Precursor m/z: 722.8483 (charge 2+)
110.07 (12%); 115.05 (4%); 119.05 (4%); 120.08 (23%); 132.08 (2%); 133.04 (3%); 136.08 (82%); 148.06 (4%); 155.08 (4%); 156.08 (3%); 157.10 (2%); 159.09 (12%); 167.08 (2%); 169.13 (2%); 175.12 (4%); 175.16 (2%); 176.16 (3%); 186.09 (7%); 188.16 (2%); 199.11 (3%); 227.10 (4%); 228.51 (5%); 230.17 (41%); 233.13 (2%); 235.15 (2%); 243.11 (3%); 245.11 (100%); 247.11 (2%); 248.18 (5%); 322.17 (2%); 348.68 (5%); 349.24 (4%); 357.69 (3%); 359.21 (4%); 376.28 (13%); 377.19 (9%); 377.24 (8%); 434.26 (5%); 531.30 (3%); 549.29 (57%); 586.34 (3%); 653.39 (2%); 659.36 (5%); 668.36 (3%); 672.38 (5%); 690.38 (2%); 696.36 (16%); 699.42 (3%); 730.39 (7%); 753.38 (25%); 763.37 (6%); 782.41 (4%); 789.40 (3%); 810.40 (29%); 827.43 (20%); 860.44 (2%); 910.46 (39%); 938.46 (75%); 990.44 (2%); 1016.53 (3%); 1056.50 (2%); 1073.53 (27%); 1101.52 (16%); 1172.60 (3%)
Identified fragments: {"148.06": "y1", "245.11": "y2", "377.24": "b1", "434.26": "b2", "549.29": "b3", "696.36": "b4", "753.38": "b5", "810.40": "b6", "938.46": "b7", "1101.52": "b8", "227.10": "y2-H2O", "349.24": "a1", "668.36": "a4", "782.41": "a6", "910.46": "a7", "1073.53": "a8", "115.05": "internal-GG", "186.09": "internal-GQ", "243.11": "internal-GGQ", "120.08": "imm F", "136.08": "imm Y", "230.17": "intact tag"}
Possible identities:
- [+229.1629]-FGDFGGQYVPE | almost certain
PTMs: a TMT 6/10/11-plex tag on the N-terminus
Monoisotopic mass: 1443.6873 Da
Error: -3.7 ppm
Share of listed intensity explained: 76%
Bond coverage: 10 of 10
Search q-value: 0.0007
Source protein: Tryptophan synthase (TRP5, P00931)
Location: 306-316
Precursor neutral mass: 1443.682 Da
Order not fixed by the main ion series: none

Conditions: Species: Saccharomyces cerevisiae. Conditions of this sample: strain: BY4743 (diploid); material: isolated nuclei. Cleavage enzyme: trypsin. The instrument was Q Exactive.